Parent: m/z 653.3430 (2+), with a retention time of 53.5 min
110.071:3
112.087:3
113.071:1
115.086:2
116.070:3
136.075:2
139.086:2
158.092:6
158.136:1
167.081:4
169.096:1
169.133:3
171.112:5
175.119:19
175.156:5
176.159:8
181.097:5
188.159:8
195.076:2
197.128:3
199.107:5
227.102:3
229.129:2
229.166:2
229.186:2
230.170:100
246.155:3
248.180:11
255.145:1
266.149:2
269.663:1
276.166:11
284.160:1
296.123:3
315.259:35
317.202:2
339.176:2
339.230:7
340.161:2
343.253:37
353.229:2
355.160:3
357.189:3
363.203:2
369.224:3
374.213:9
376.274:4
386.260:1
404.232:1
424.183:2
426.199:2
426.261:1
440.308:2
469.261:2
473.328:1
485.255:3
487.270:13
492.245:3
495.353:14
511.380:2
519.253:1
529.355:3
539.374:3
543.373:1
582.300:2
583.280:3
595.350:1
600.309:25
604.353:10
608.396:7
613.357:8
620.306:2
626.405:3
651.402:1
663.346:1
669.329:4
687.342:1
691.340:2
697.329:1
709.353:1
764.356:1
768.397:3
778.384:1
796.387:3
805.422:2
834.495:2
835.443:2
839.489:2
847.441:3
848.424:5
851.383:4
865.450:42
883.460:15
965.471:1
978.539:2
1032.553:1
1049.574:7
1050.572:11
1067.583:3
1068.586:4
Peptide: (tmt)-IPVS(ph)PEQAR, confident
Monoisotopic mass: 1304.6693 Da | Precursor mass error: +1.7 ppm | Matched intensity: 55% | Cleavages seen: 7 of 8 | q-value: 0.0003 | Protein: Actin-related protein 8 (ACTR8, Q9H981) | Taxon: Homo sapiens
Peak labels:
175.119,y1
246.155,y2
374.213,y3
600.309,y5
343.253,b1
440.308,b2
539.374,b3
158.092,y1-NH3
229.129,y2-NH3
357.189,y3-NH3
582.300,y5-H2O
583.280,y5-NH3
669.329,y6-H3PO4
768.397,y7-H3PO4
865.450,y8-H3PO4
608.396,b4-H3PO4
834.495,b6-H3PO4
315.259,a1
511.380,a3
604.353,prec-H3PO4^2+
355.160,internal PEQ
426.199,internal PEQA
112.087,Imm-R-NH3
230.170,cleaved tag

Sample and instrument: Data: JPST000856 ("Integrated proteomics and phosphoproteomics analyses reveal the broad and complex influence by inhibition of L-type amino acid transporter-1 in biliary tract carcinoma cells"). organism=Homo sapiens. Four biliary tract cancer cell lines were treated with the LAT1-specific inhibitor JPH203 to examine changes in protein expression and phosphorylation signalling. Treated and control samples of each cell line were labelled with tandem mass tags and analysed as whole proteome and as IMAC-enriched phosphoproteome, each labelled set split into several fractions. The sample: strain: KKU-213; material: biliary tract cancer cells; extract: IMAC phosphopeptide enrichment. Peptides were produced with trypsin as the protease. Spectrometer: Q Exactive.